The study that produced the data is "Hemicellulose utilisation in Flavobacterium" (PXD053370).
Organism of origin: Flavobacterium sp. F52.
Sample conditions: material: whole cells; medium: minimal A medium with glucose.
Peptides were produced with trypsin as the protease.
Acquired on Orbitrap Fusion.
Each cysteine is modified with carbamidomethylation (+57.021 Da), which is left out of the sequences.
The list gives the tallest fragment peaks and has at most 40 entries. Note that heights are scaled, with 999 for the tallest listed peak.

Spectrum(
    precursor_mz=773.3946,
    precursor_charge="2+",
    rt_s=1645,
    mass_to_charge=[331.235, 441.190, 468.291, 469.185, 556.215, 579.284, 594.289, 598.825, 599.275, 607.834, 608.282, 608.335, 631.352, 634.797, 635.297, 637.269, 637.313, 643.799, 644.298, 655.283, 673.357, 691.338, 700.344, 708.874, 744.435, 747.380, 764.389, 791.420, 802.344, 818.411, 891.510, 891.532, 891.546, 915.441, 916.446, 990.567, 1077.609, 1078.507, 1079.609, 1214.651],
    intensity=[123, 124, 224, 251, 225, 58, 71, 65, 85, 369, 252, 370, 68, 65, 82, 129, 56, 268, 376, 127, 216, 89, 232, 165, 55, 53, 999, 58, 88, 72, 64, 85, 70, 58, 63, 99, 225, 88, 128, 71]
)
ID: EAMHSVFLYHAIK
Confidence: 0.99
Modifications: none; Chemical formula: C72H108N18O18S; Theoretical neutral mass: 1544.7810 Da; Matched intensity: 90%; Cleavages seen: 12 of 12; Observed mass: 1544.775 Da; Residues the ladder does not order: none
Explained peaks:
y(3)+ 331.235
y(4)+ 468.291
y(5)+ 631.352
y(6)+ 744.435
y(7)+ 891.510
y(8)+ 990.567
y(9)+ 1077.609
y(10)+ 1214.651
y(10)++ 607.834
y(11)++ 673.357
y(12)++ 708.874
b(4)+ 469.185
b(5)+ 556.215
b(6)+ 655.283
b(7)+ 802.344
b(8)+ 915.441
b(9)+ 1078.507
b(10)++ 608.282
b(11)++ 643.799
b(12)++ 700.344
y(10)-H2O++ 598.825
b(6)-H2O+ 637.269
b(10)-H2O++ 599.275
b(11)-H2O++ 634.797
b(12)-H2O++ 691.338
a(4)+ 441.190
parent-H2O++ 764.389
y(10)++ 13C 608.335
b(11)-H2O++ 13C 635.297
b(11)++ 13C 644.298
b(8)+ 13C 916.446